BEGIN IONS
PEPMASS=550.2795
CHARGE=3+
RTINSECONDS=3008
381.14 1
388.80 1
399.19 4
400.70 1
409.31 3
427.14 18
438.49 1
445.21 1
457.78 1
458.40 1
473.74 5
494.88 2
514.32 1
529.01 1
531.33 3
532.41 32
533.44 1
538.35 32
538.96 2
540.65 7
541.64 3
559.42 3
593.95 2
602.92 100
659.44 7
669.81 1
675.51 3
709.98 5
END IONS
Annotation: 532.41 = y4 | 494.88 = y8++ | 602.92 = y10++ | 659.44 = y11++ | 709.98 = y12++ | 427.14 = b4-H2O | 533.44 = y4 isotope
Peptide: ETTISELVEDEKQK - confident
Mods: none; Molecular formula: C69H117N17O29; Mass error: -2.2 ppm; Explained intensity: 67%; Bonds covered: 5 of 13; Observed mass: 1647.817 Da

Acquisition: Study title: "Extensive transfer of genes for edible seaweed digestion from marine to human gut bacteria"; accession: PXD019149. The biological source of the sample is Bacteroides thetaiotaomicron. Recorded for this sample: strain: 3731. The protease here was trypsin. The mass spectrometer used was LTQ Orbitrap Classic, with CID as the fragmentation method. Fragment tolerance: 0.5 m/z.